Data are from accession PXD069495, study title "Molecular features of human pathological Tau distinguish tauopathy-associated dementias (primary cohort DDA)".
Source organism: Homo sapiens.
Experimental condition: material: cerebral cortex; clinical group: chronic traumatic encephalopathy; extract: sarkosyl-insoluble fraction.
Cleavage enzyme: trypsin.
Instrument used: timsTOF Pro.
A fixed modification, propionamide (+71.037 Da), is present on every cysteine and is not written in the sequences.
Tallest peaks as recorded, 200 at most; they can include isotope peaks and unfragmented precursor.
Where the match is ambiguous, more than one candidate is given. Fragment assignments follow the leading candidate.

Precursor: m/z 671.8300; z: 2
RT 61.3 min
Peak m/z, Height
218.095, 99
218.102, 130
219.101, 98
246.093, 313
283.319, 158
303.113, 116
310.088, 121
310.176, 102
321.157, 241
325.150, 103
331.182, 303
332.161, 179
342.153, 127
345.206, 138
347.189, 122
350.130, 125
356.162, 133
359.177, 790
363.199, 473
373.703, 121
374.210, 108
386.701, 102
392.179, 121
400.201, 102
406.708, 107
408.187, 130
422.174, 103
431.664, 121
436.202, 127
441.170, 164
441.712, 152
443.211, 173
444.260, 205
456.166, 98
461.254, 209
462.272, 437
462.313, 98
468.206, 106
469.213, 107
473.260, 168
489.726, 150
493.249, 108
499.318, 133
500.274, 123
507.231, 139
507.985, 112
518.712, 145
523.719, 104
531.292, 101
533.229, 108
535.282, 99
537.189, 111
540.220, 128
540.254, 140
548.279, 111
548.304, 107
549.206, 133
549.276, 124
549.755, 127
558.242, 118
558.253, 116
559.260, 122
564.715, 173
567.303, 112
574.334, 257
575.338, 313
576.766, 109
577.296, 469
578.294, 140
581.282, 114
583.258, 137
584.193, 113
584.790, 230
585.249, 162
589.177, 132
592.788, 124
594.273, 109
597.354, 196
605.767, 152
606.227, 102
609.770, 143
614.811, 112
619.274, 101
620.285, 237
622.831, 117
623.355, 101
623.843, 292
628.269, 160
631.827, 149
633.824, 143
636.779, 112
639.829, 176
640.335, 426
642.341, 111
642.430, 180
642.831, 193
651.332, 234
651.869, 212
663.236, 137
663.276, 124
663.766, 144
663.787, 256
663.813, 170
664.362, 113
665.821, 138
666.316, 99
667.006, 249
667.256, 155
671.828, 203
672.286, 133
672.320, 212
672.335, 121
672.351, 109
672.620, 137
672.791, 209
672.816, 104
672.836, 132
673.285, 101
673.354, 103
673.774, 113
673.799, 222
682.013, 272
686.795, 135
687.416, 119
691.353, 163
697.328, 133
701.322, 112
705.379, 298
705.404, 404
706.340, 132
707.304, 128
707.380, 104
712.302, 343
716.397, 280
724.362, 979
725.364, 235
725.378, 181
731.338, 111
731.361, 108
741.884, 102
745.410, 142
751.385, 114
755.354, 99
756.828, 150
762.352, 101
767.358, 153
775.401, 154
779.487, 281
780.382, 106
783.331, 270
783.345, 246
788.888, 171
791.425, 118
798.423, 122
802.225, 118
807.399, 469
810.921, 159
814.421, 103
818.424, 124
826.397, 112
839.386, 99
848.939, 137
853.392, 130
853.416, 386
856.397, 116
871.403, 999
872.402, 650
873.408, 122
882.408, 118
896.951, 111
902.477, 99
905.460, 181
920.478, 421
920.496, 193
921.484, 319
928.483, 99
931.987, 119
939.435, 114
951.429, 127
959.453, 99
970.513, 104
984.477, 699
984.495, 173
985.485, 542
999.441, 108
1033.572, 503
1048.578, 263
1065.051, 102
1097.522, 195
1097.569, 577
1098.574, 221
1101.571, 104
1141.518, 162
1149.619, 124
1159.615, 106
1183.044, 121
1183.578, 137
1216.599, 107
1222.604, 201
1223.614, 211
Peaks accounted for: y(3) 363.199 | y(4) 462.272 | y(5) 577.296 | y(6) 724.362 | y(7) 871.403 | y(7)++ 436.202 | y(8) 984.477 | y(9) 1097.569 | b(2) 246.093 | b(3) 359.177 | y(4)-H2O 444.260 | y(6)-H2O 706.340 | y(7)-CH4SO 807.399 | y(7)-H2O 853.392 | y(9)-CH4SO 1033.572 | a(2) 218.095 | a(3) 331.182 | p-CH4SO++ 639.829 | p++ 671.828 | IIM(ox) internal 374.210 | y(5) iso1 578.294 | p++ iso1 672.335 | y(6) iso1 725.364 | y(7) iso1 872.402 | y(7) iso2 873.408 | y(8) iso1 985.485 | y(9) iso1 1098.574
Candidate: CAIIM(ox)FDVTSR
Chance of being right: 99%
Alternative assignments: none found
Elemental formula: C57H95N15O18S2
Theoretical neutral mass: 1341.6421 Da
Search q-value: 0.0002
Protein: GTP-binding nuclear protein Ran (RAN, P62826)
Species: Homo sapiens
Specificity: one end was not made by the enzyme